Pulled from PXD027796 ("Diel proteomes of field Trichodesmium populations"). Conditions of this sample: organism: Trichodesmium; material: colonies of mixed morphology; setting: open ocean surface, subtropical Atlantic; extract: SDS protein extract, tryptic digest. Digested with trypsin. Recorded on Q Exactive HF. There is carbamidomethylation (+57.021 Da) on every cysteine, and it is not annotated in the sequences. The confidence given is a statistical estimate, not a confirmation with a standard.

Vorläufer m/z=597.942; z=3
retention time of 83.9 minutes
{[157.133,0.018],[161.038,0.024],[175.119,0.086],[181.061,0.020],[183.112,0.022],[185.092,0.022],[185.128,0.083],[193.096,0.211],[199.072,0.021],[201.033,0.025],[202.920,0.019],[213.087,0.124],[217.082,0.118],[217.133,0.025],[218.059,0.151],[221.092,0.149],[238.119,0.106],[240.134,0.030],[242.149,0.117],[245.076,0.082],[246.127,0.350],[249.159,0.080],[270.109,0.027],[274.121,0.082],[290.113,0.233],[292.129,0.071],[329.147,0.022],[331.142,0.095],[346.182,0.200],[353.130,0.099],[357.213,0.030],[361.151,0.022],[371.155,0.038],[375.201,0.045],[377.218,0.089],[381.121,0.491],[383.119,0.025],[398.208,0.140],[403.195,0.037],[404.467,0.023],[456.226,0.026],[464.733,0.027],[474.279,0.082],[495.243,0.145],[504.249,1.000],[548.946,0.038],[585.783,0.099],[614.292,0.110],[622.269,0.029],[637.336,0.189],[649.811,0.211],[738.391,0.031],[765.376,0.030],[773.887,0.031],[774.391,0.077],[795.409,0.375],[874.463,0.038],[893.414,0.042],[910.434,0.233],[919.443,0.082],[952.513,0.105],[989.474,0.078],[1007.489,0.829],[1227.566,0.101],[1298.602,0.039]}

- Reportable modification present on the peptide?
  None.

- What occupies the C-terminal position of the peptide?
  Residue: arginine (R).

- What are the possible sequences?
  YGCIAGYPDGTYKGNR 0.99

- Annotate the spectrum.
  175.12: y(1) +R | 346.18: y(3) +GN | 474.28: y(4) +K | 637.34: y(5) +Y | 738.39: y(6) +T | 795.41: y(7) +G | 398.21: y(7)++ | 910.43: y(8) +D | 1007.49: y(9) +P | 504.25: y(9)++ | 585.78: y(10)++ +Y | 1227.57: y(11) +G | 614.29: y(11)++ | 1298.60: y(12) +A | 649.81: y(12)++ | 221.09: b(2) +YG | 381.12: b(3) +C | 622.27: b(6) +IAG | 893.41: y(8)-NH3 | 989.47: y(9)-H2O | 495.24: y(9)-H2O++ | 193.10: a(2) | 353.13: a(3) | 157.13: internal IA-CO | 185.09: internal PD-CO | 185.13: internal IA | 213.09: internal PD | 218.06: internal GC | 242.15: internal IAG | 246.13: internal CI-CO | 270.11: internal PDG | 274.12: internal CI | 292.13: internal AGY | 331.14: internal GCI | 371.16: internal PDGT